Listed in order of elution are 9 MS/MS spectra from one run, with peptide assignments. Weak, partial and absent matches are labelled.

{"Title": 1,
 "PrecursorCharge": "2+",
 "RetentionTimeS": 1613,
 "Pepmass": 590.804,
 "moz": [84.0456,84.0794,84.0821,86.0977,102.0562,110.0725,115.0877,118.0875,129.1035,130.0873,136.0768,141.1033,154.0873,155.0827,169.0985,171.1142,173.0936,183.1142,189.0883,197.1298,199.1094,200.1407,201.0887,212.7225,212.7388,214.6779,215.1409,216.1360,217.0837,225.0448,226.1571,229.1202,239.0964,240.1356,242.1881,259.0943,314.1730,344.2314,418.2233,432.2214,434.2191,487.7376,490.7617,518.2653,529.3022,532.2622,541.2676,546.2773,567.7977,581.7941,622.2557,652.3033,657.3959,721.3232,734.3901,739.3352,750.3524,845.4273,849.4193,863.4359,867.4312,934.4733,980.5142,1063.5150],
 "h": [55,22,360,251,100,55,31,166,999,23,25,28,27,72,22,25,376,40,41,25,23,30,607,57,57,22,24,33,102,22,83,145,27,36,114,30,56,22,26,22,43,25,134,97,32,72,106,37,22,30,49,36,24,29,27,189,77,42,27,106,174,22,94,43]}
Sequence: AELKSKSCSEV (90%)
Ion assignments:
84.0456	imm E-H2O
84.0821	imm K-NH3
86.0977	imm L/I
102.0562	imm E
118.0875	y1
173.0936	a2
189.0883	int SE-CO
201.0887	b2
216.1360	int KS
217.0837	int SE
229.1202	y2-H2O
242.1881	int LK
314.1730	b3
344.2314	int KSK
434.2191	y8++
490.7617	y9++
529.3022	b5
532.2622	b10++
546.2773	y10-H2O++
581.7941	precursor-H2O++
652.3033	y6
657.3959	b6
721.3232	y7-H2O
739.3352	y7
849.4193	y8-H2O
867.4312	y8
934.4733	b9
980.5142	y9
1063.5150	b10

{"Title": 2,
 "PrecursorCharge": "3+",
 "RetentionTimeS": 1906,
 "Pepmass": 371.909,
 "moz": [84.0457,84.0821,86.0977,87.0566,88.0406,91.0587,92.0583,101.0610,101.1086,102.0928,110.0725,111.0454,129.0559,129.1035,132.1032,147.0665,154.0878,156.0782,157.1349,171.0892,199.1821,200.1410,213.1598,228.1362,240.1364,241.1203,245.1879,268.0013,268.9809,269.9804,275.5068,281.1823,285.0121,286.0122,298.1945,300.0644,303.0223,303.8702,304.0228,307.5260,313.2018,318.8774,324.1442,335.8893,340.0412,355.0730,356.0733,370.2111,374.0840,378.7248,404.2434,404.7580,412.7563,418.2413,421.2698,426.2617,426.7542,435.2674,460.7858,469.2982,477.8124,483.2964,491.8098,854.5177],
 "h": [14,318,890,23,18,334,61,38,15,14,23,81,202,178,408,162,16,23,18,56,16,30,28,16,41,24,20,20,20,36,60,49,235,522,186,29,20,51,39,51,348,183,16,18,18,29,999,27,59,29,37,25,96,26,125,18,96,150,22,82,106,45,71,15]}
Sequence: KEQKKNILL (90%)
Ion assignments:
84.0457	imm E-H2O
84.0821	imm K-NH3
86.0977	imm L/I
87.0566	imm N
101.1086	a1
132.1032	y1
240.1364	b2-H2O
241.1203	b2-NH3
245.1879	y2
370.2111	b6-NH3++
378.7248	b6++
426.2617	b7-H2O++
426.7542	b7-NH3++
435.2674	b7++
483.2964	b8-NH3++
491.8098	b8++

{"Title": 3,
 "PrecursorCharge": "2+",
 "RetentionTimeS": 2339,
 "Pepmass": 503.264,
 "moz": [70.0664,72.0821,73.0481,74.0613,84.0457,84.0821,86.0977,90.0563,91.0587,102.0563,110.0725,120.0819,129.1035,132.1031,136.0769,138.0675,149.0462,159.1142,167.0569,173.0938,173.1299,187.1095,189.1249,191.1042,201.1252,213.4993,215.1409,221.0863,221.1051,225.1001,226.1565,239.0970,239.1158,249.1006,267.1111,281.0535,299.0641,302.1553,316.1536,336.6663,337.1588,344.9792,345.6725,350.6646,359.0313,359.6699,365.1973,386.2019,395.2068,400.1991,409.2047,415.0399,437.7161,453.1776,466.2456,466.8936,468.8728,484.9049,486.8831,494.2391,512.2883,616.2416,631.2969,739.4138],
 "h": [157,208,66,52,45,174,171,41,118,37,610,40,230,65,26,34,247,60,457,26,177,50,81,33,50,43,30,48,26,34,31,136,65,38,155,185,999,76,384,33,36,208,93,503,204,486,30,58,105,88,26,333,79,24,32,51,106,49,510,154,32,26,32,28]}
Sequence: HEAGVHSVGL (99%)
Ion assignments:
72.0821	imm V
84.0457	imm E-H2O
86.0977	imm L/I
102.0563	imm E
110.0725	imm H
132.1031	y1
189.1249	y2
239.1158	a2
249.1006	b2-H2O
267.1111	b2
316.1536	b6++
350.6646	b7-H2O++
359.6699	b7++
365.1973	int AGVH
400.1991	b8-H2O++
409.2047	b8++
437.7161	b9++
466.2456	a5
494.2391	b5
512.2883	y5
631.2969	b6
739.4138	y8

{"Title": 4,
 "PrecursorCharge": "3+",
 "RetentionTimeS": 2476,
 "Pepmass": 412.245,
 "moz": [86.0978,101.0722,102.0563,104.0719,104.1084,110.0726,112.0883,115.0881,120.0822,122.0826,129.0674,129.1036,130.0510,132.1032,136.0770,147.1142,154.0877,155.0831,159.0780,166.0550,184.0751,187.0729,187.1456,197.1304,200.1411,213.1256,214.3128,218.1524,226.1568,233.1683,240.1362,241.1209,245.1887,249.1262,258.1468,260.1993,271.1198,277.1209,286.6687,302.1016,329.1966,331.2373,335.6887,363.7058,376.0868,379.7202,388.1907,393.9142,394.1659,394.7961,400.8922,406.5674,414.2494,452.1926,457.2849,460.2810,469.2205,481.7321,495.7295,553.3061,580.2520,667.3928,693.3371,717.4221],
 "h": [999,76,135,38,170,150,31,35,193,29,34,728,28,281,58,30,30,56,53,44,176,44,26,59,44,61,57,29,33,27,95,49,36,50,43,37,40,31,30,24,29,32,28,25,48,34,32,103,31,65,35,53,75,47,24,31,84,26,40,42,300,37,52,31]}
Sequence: KEFIEKEAKL (99%)
Ion assignments:
86.0978	imm L/I
102.0563	imm E
120.0822	imm F
132.1032	y1
240.1362	b2-H2O
241.1209	b2-NH3
258.1468	b2
260.1993	y2
331.2373	y3
388.1907	b3-NH3
406.5674	precursor-NH3+++
457.2849	int KEAK
460.2810	y4
717.4221	y6

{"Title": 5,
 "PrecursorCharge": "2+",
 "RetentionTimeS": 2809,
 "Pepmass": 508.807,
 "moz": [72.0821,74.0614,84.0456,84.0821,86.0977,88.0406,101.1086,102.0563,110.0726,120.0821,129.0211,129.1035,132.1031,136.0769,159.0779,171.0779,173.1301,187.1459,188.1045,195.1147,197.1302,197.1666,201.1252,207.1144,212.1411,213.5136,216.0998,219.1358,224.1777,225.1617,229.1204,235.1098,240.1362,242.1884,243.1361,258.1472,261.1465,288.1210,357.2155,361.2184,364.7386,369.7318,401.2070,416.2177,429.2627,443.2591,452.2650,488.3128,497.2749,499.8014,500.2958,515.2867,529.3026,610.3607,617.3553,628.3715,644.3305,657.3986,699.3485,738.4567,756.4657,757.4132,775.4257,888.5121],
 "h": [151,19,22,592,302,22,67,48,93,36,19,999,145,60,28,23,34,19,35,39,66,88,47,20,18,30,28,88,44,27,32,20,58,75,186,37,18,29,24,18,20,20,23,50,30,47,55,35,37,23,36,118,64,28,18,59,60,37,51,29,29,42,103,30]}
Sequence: KLSAEKVEI (99%)
Ion assignments:
72.0821	imm V
84.0456	imm E-H2O
84.0821	imm K-NH3
86.0977	imm L/I
101.1086	a1
102.0563	imm E
132.1031	y1
224.1777	b2-H2O
225.1617	b2-NH3
242.1884	b2
243.1361	y2-H2O
261.1465	y2
288.1210	int SAE
357.2155	int EKV
369.7318	b7-H2O++
401.2070	int LSAE
416.2177	int SAEK
443.2591	b8++
488.3128	y4
499.8014	precursor-H2O++
500.2958	precursor-NH3++
529.3026	b5
617.3553	y5
657.3986	b6
738.4567	b7-H2O
756.4657	b7
757.4132	y7-H2O
775.4257	y7
888.5121	y8

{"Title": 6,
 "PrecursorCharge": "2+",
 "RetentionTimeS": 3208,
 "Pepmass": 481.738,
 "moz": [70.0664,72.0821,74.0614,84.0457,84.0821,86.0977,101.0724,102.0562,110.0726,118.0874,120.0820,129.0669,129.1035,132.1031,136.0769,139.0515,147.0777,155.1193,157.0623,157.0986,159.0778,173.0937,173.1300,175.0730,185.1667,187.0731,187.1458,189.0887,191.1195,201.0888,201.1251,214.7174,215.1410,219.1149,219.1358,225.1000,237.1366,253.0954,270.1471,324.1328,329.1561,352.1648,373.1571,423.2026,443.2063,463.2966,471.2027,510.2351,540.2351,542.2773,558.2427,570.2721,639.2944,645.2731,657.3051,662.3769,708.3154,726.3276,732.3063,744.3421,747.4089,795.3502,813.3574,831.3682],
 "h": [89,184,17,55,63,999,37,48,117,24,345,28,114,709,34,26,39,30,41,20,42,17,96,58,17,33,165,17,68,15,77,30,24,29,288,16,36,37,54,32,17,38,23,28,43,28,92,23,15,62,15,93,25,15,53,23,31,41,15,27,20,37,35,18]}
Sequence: FADHVSSSL (60%); DLHGFSSSL (40%)
Ion assignments, taking the likeliest candidate:
72.0821	imm V
86.0977	imm L/I
110.0726	imm H
120.0820	imm F
132.1031	y1
147.0777	int SS-CO
157.0623	int SS-H2O
159.0778	int AD-CO
175.0730	int SS
187.0731	int AD
191.1195	a2
201.1251	y2-H2O
219.1149	b2
219.1358	y2
225.1000	int DH-CO
237.1366	int HV
253.0954	int DH
324.1328	int ADH
329.1561	b6++
352.1648	int DHV
423.2026	int ADHV
443.2063	a4
471.2027	b4
542.2773	a5
570.2721	b5
639.2944	b6-H2O
657.3051	b6
726.3276	b7-H2O
744.3421	b7
813.3574	b8-H2O
831.3682	b8

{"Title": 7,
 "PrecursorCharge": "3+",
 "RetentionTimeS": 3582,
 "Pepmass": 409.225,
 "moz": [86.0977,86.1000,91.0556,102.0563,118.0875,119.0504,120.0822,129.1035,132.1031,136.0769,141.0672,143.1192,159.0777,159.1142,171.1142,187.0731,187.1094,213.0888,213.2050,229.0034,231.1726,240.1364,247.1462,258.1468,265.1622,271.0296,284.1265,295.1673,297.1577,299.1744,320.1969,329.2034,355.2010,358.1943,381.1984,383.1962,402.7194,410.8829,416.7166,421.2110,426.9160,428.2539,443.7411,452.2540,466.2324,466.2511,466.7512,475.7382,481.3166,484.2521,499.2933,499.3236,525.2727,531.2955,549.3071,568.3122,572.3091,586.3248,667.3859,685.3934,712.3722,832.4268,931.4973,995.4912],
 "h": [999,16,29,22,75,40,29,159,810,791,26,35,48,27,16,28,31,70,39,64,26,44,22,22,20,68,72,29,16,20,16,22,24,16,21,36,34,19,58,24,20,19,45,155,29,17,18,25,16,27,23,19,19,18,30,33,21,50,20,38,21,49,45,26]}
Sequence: KEKYPDAVYL (99%)
Ion assignments:
86.0977	imm L/I
102.0563	imm E
132.1031	y1
136.0769	imm Y
143.1192	int AV-CO
159.0777	int DA-CO
171.1142	int AV
187.0731	int DA
213.0888	int PD
240.1364	b2-H2O
258.1468	b2
284.1265	int PDA
295.1673	y2
381.1984	b6++
383.1962	int PDAV
416.7166	b7++
421.2110	int EKY
466.2511	b8++
466.7512	b8++ M+1
531.2955	b4-H2O
549.3071	b4
832.4268	b7
931.4973	b8

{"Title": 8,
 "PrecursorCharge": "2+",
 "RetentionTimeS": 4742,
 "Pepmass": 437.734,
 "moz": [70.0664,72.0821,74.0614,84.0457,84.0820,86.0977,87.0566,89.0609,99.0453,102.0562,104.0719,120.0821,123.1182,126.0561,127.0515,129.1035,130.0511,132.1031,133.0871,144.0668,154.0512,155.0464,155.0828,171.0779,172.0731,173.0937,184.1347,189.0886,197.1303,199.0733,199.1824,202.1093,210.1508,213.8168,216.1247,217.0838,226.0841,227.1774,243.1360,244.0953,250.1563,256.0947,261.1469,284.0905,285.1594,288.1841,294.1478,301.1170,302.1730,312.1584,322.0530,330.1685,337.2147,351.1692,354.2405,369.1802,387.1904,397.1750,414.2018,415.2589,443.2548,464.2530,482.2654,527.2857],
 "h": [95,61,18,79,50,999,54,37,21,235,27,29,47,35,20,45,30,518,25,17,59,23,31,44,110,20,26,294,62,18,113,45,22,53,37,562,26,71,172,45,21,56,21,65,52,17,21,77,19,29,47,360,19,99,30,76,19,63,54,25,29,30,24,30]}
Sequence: SELIGNEL (98%)
Ion assignments:
84.0457	imm E-H2O
86.0977	imm L/I
87.0566	imm N
102.0562	imm E
132.1031	y1
172.0731	int GN
189.0886	a2
199.0733	b2-H2O
199.1824	int LI-CO
217.0838	b2
226.0841	int NE-H2O
227.1774	int LI
243.1360	y2-H2O
244.0953	int NE
261.1469	y2
285.1594	int IGN
301.1170	int GNE
302.1730	a3
312.1584	b3-H2O
330.1685	b3
414.2018	y4-H2O
415.2589	a4
443.2548	b4
482.2654	b5-H2O
527.2857	y5-H2O

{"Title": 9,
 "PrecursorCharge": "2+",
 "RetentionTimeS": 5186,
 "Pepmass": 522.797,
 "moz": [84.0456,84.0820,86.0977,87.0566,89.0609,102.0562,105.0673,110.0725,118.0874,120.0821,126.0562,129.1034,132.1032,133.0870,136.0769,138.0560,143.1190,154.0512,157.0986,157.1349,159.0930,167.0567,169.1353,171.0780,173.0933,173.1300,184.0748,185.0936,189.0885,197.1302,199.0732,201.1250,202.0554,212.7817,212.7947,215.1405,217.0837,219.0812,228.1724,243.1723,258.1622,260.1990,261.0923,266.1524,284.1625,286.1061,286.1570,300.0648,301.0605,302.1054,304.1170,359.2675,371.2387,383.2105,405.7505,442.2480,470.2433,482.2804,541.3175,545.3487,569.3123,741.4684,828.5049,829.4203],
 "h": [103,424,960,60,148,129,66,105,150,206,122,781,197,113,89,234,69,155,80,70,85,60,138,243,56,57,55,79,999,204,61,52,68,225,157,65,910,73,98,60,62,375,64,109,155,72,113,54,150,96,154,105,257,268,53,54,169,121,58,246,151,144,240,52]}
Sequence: SESPVWVKL (99%)
Ion assignments:
84.0456	imm E-H2O
84.0820	imm K-NH3
86.0977	imm L/I
102.0562	imm E
132.1032	y1
157.0986	int SP-CO
159.0930	imm W
169.1353	int PV-CO
185.0936	int SP
189.0885	a2
197.1302	int PV
199.0732	b2-H2O
217.0837	b2
228.1724	int VK
243.1723	y2-NH3
258.1622	int VW-CO
260.1990	y2
266.1524	int SPV-H2O
284.1625	int SPV
286.1061	b3-H2O
286.1570	int VW
304.1170	b3
359.2675	y3
371.2387	y6++
383.2105	int PVW
405.7505	y7-H2O++
470.2433	int SPVW
482.2804	int PVWV
545.3487	y4
741.4684	y6
828.5049	y7

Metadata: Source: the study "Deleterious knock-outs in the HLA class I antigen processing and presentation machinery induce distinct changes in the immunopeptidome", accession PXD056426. The sample was prepared from Homo sapiens. HLA-I complexes immunoprecipitated with cross-linked W6/32 antibody from 10^8 cells, C18 desalting, iRT spike-in; Easy-nLC 1200 with 450 mm C18 column, 120 min gradient, Q Exactive HF-X, DDA Top20 and DIA. The sample: strain: HAP1; material: cultured cells; extract: HLA class I immunopeptides (W6/32 immunoprecipitation). Was there a digestion step? No, the peptides were measured without protease treatment. The fragments were produced by HCD.